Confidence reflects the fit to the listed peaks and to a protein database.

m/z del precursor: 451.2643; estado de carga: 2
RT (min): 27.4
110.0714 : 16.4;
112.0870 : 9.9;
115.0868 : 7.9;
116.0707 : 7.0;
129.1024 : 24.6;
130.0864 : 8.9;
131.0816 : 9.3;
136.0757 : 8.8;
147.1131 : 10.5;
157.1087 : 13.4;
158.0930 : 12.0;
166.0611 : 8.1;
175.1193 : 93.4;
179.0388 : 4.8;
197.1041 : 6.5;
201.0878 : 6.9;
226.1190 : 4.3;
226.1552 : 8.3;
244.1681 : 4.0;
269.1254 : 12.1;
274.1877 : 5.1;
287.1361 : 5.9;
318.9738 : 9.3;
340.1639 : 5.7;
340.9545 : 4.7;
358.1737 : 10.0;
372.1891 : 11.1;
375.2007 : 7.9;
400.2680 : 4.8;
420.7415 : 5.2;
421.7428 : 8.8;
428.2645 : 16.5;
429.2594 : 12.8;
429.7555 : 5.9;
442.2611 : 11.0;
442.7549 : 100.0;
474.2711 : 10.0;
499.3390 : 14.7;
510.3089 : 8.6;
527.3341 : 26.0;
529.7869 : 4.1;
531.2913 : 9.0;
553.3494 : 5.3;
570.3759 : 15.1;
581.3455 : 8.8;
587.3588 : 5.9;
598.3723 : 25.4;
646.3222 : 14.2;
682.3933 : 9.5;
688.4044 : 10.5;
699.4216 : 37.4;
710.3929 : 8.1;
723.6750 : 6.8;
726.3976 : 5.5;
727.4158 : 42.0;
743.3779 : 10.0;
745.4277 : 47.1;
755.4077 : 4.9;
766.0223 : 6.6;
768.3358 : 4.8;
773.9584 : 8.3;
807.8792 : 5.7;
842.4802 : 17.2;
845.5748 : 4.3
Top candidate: RGTLVAER (99%)
Modified residues: none
Theoretical neutral mass: 900.5141 Da
Matched intensity: 64%
Source protein: Coronin-1B (CORO1B, Q9BR76)
Residues: 207-214
Measured neutral mass: 900.514 Da
Order not fixed by the main ion series: none
Ion assignments: 175.1193 (y1); 375.2007 (y3); 474.2711 (y4); 587.3588 (y5); 688.4044 (y6); 745.4277 (y7); 428.2645 (b4); 527.3341 (b5); 598.3723 (b6); 727.4158 (b7); 157.1087 (y1-H2O); 158.0930 (y1-NH3); 287.1361 (y2-NH3); 358.1737 (y3-NH3); 197.1041 (b2-NH3); 510.3089 (b5-NH3); 581.3455 (b6-NH3); 710.3929 (b7-NH3); 400.2680 (a4); 499.3390 (a5); 570.3759 (a6); 699.4216 (a7); 442.2611 (precursor-H2O²⁺); 442.7549 (precursor-NH3²⁺); 201.0878 (int AE); 112.0870 (immonium R-NH3)

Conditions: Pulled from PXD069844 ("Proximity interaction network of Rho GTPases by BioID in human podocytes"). The sample derives from Homo sapiens. Experimental condition: material: immortalized podocytes, streptavidin pulldown; treatment: BioID bait Rac1; genotype: wild type. The protein sample was treated with trypsin for digestion. The experiment used Orbitrap Fusion as its mass spectrometer.